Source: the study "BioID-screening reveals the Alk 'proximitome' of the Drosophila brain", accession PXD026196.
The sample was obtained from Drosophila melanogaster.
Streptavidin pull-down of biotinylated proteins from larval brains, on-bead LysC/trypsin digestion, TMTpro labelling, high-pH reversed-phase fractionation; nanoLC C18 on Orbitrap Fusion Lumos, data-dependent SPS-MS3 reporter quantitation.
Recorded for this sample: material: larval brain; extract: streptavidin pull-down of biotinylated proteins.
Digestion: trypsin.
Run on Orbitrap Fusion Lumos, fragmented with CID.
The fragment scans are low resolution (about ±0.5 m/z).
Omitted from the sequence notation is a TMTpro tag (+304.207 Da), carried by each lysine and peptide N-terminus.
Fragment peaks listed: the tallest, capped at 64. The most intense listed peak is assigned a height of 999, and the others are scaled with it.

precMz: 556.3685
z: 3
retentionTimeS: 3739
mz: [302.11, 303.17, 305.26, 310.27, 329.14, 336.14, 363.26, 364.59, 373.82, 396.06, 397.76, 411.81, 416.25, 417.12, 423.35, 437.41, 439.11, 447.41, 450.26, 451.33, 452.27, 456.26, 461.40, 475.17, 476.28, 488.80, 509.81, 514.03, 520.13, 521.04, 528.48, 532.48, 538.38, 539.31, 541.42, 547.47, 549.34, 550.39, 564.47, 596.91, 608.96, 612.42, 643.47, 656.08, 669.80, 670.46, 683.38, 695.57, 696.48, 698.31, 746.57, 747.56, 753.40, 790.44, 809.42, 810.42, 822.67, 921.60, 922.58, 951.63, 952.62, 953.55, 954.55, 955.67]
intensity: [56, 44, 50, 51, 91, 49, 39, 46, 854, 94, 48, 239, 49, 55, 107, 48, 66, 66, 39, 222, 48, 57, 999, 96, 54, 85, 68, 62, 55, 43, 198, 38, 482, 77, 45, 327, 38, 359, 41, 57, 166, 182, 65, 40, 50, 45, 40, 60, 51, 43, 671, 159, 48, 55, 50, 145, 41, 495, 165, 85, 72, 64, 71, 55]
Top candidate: HVAPIVPVVK
How sure: confident
Mods: only the fixed ones
Elemental formula: C67[13C]14H137N15[15N]4O17
Precursor mass error: +2.7 ppm
Backbone bonds with an ion: 7 of 9
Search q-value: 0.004
Source protein: MIP30038p (Dmel\CG13040, Q9VV32)
Location: 86-95
Precursor neutral mass: 1666.084 Da
Stretches of unproven order: H1-V2, P4-I5
Fragment annotation:
- b6 2+, 461.40
- y4 2+, 373.82
- y4, 746.57
- b6, 921.60
- y2, 550.39
- b5 2+, 411.81
- y1, 451.33
- y7 2+, 528.48
- b3, 612.42
- b9 2+, 608.96
- b6 isotope, 922.58
- y4 isotope, 747.56
- y5 2+, 423.35
- b7 2+, 509.81
- b2, 541.42
- b5, 822.67